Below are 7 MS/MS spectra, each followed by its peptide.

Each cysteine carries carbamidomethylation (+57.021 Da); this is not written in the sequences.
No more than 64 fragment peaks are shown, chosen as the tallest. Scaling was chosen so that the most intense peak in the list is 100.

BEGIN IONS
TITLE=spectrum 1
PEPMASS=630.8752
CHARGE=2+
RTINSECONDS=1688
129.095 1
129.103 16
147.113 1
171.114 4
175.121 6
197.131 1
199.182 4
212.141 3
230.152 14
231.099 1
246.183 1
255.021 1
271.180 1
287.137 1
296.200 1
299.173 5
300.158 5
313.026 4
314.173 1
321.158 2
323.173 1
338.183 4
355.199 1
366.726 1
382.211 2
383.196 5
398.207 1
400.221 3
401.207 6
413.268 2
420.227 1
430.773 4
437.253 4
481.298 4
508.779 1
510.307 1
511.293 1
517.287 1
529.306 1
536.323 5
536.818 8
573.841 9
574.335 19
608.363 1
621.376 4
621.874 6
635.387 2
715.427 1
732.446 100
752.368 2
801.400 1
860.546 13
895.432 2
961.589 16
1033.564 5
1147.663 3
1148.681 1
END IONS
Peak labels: 175.12 is y1 +R; 338.18 is y2 +Y; 437.25 is y3 +V; 536.32 is y4 +V; 635.39 is y5 +V; 732.45 is y6 +P; 366.73 is y6^2; 860.55 is y7 +K; 430.77 is y7^2; 961.59 is y8 +T; 481.30 is y8^2; 1147.66 is y10 +GQ[+0.9840]; 574.34 is y10^2; 171.11 is b2 +IG; 300.16 is b3 +Q[+0.9840]; 401.21 is b4 +T; 529.31 is b5 +K; 321.16 is y2-NH3; 420.23 is y3-NH3; 715.43 is y6-NH3; 536.82 is y9-H2O^2; 383.20 is b4-H2O; 511.29 is b5-H2O; 621.87 is prec-H2O^2; 197.13 is int(PV); 212.14 is int(TK-H2O); 230.15 is int(TK); 231.10 is int(Q[+0.9840]T); 296.20 is int(PVV)
Best hit: IGQ[+0.9840]TKPVVVYR [confident]
Modifications: deamidation on Q3; Calculated mass: 1259.7238 Da; Share of listed intensity explained: 76%; Residues the ladder does not order: none

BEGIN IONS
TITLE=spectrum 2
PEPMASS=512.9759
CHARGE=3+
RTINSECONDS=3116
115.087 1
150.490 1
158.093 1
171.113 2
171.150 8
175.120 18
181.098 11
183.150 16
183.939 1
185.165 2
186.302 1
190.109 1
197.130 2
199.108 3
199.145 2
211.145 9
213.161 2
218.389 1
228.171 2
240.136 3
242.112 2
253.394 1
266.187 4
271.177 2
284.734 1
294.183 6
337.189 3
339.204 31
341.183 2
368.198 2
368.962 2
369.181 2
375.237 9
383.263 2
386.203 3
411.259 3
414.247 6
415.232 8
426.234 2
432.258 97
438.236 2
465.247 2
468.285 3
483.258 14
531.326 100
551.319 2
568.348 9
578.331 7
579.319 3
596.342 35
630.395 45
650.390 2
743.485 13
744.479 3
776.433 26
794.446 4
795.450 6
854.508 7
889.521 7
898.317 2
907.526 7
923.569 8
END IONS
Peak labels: 175.12 is y1 +R; 375.24 is y3 +SL; 432.26 is y4 +G; 531.33 is y5 +V; 630.40 is y6 +V; 743.49 is y7 +L; 211.15 is b2 +PL; 339.20 is b3 +Q; 426.23 is b4 +S; 483.26 is b5 +G; 596.34 is b6 +I; 794.45 is b8 +PT; 907.53 is b9 +L; 158.09 is y1-NH3; 271.18 is y2-NH3; 414.25 is y4-H2O; 415.23 is y4-NH3; 923.57 is y9-H2O; 465.25 is b5-H2O; 578.33 is b6-H2O; 579.32 is b6-NH3; 776.43 is b8-H2O; 889.52 is b9-H2O; 183.15 is a2; 568.35 is a6; 171.11 is int(GI); 171.15 is int(VV-CO); 181.10 is int(PT-H2O); 185.17 is int(LV-CO); 199.11 is int(PT); 199.15 is int(VV); 213.16 is int(LV); 386.20 is int(LQSG); 411.26 is int(PTLV)
Best hit: PLQSGIPTLVVGSLR [confident]
Modifications: none; Calculated mass: 1535.9035 Da; Share of listed intensity explained: 88%; Residues the ladder does not order: P1-L2, P7-T8, S13-L14

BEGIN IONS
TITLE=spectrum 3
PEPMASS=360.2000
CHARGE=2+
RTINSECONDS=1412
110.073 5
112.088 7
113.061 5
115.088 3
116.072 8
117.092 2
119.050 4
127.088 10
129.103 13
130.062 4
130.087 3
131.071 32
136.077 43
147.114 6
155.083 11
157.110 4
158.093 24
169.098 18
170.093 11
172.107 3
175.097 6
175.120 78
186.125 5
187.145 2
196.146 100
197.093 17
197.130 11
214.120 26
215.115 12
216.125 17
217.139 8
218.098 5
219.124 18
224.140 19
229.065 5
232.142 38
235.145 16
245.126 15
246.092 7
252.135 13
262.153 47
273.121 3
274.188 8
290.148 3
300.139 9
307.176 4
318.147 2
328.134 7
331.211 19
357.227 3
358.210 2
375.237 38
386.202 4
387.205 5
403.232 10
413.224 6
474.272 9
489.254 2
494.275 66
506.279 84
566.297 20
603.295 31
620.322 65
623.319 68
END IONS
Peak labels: 175.12 is y1 +R; 262.15 is y2 +S; 375.24 is y3 +I; 506.28 is y4 +M; 620.32 is y5 +N; 214.12 is b2 +VN; 157.11 is y1-H2O; 158.09 is y1-NH3; 245.13 is y2-NH3; 357.23 is y3-H2O; 358.21 is y3-NH3; 489.25 is y4-NH3; 603.30 is y5-NH3; 197.09 is b2-NH3; 328.13 is b3-NH3; 186.13 is a2; 112.09 is imm(R-NH3)
Best hit: VNMISR [confident]
Modifications: none; Calculated mass: 718.3796 Da; Share of listed intensity explained: 40%; Residues the ladder does not order: none

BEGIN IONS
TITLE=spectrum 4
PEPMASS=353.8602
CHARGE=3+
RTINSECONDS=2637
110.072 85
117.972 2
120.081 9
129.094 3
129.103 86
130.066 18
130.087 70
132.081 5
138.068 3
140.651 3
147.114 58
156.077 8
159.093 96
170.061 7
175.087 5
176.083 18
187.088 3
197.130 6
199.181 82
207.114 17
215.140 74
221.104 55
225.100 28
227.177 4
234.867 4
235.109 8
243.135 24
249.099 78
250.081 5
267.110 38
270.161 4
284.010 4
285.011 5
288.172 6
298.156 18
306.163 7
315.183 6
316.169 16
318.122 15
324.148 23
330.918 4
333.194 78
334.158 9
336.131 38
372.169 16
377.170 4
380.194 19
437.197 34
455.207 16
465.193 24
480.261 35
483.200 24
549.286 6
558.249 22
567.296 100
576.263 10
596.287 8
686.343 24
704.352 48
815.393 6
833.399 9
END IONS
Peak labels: 147.11 is y1 +K; 333.19 is y2 +W; 480.26 is y3 +F; 567.30 is y4 +S; 704.35 is y5 +H; 833.40 is y6 +Q[+0.9840]; 227.18 is b2 +LL; 129.10 is y1-H2O; 130.09 is y1-NH3; 315.18 is y2-H2O; 316.17 is y2-NH3; 549.29 is y4-H2O; 686.34 is y5-H2O; 815.39 is y6-H2O; 199.18 is a2; 207.11 is int(SF-CO); 215.14 is int(LQ[+0.9840]-CO); 225.10 is int(HS); 235.11 is int(SF); 243.14 is int(LQ[+0.9840]); 267.11 is int(Q[+0.9840]H); 306.16 is int(FW-CO); 334.16 is int(FW); 372.17 is int(HSF); 380.19 is int(LQ[+0.9840]H); 558.25 is int(HSFW); 110.07 is imm(H); 120.08 is imm(F); 159.09 is imm(W)
Best hit: LLQ[+0.9840]HSFWK [confident]
Modifications: deamidation on Q3; Calculated mass: 1058.5549 Da; Share of listed intensity explained: 70%; Residues the ladder does not order: none

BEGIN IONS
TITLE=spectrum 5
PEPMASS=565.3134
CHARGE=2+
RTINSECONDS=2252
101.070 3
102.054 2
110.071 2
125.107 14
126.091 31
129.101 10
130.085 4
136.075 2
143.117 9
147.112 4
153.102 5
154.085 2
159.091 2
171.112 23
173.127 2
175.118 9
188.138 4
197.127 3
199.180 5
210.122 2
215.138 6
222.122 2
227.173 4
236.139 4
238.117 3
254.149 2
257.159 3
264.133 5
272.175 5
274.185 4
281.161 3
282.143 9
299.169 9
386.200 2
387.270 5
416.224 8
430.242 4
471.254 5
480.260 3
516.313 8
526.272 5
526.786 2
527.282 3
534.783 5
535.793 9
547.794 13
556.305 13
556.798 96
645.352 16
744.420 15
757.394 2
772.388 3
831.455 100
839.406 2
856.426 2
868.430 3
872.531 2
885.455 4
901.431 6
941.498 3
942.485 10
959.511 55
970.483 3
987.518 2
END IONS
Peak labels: 175.12 is y1 +R; 274.19 is y2 +V; 387.27 is y3 +I; 516.31 is y4 +E; 645.35 is y5 +E; 744.42 is y6 +V; 831.46 is y7 +S; 416.22 is y7^2; 959.51 is y8 +Q; 480.26 is y8^2; 171.11 is b1 +[+42.0106]-K; 299.17 is b2 +Q; 386.20 is b3 +S; 856.43 is b7; 257.16 is y2-NH3; 941.50 is y8-H2O; 942.49 is y8-NH3; 471.25 is y8-H2O^2; 281.16 is b2-H2O; 282.14 is b2-NH3; 839.41 is b7-NH3; 143.12 is a1; 556.31 is prec-H2O^2; 556.80 is prec-NH3^2; 101.07 is imm(Q); 102.05 is imm(E)
Best hit: [+42.0106]-KQSVEEIVR [confident]
Modifications: acetylation on the N-terminus; Calculated mass: 1128.6139 Da; Share of listed intensity explained: 69%; Residues the ladder does not order: none

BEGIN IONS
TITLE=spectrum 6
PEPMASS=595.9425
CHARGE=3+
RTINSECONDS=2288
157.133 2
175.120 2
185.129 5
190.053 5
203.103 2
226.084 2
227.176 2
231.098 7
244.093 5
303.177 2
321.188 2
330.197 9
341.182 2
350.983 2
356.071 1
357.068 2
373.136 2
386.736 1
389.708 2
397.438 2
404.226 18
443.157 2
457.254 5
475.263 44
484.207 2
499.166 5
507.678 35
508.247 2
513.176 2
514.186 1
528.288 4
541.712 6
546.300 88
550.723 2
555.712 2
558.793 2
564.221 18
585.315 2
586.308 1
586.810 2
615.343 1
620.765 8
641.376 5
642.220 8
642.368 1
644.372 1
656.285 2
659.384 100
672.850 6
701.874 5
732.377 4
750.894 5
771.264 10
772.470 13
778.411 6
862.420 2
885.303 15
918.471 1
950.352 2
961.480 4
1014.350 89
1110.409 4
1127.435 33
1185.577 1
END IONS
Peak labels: 175.12 is y1 +R; 303.18 is y2 +Q; 404.23 is y3 +T; 475.26 is y4 +A; 546.30 is y5 +A; 659.38 is y6 +L; 330.20 is y6^2; 772.47 is y7 +I; 386.74 is y7^2; 190.05 is b1 +[+42.0106]-M[+15.9949]; 513.18 is b4 +DHA; 642.22 is b5 +E; 771.26 is b6 +E; 885.30 is b7 +N; 443.16 is b7^2; 1014.35 is b8 +E; 507.68 is b8^2; 1127.44 is b9 +I; 564.22 is b9^2; 620.77 is b10^2 +L; 656.29 is b11^2 +A; 457.25 is y4-H2O; 528.29 is y5-H2O; 641.38 is y6-H2O; 321.19 is y6-H2O^2; 950.35 is b8-CH4SO; 499.17 is b8-NH3^2; 1110.41 is b9-NH3; 555.71 is b9-NH3^2; 157.13 is int(LA-CO); 185.13 is int(LA); 226.08 is int(EN-H2O); 227.18 is int(IL); 244.09 is int(EN); 373.14 is int(EEN)
Best hit: [+42.0106]-M[+15.9949]DHAEENEILAATQR [confident]
Modifications: acetylation on the N-terminus and oxidation on M1; Calculated mass: 1784.7999 Da; Share of listed intensity explained: 88%; Residues the ladder does not order: D2-A4

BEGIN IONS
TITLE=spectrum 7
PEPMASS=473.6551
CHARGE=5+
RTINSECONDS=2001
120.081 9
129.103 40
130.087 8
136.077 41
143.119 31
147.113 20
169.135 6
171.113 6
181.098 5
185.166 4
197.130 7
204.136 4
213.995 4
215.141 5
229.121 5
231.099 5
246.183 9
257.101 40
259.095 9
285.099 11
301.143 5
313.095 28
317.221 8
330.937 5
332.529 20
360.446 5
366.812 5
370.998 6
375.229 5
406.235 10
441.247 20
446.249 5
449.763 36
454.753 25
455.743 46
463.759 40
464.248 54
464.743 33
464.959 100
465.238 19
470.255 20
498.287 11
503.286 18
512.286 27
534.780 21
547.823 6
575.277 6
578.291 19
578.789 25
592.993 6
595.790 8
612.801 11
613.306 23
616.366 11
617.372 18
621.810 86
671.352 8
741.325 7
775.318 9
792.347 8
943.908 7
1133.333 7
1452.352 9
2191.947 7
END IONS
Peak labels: 147.11 is y1 +K; 204.14 is y2 +G; 317.22 is y3 +L; 470.26 is y8^2; 534.78 is y9^2 +E; 578.29 is y10^2 +S; 621.81 is y11^2 +S; 671.35 is y12^2 +V; 463.76 is b8^2; 512.29 is b9^2 +P; 129.10 is y1-H2O; 130.09 is y1-NH3; 612.80 is y11-H2O^2; 613.31 is y11-NH3^2; 454.75 is b8-H2O^2; 503.29 is b9-H2O^2; 578.79 is y10^2 13C
Best hit: QRLDKDGIPVSSEAERHELGK [fairly confident]
Modifications: none; Calculated mass: 2363.2193 Da; Share of listed intensity explained: 36%; Residues the ladder does not order: Q1-I8, A14-E18

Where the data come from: organism=Homo sapiens. Protease for the digest: trypsin. The peptide ions were fragmented by HCD.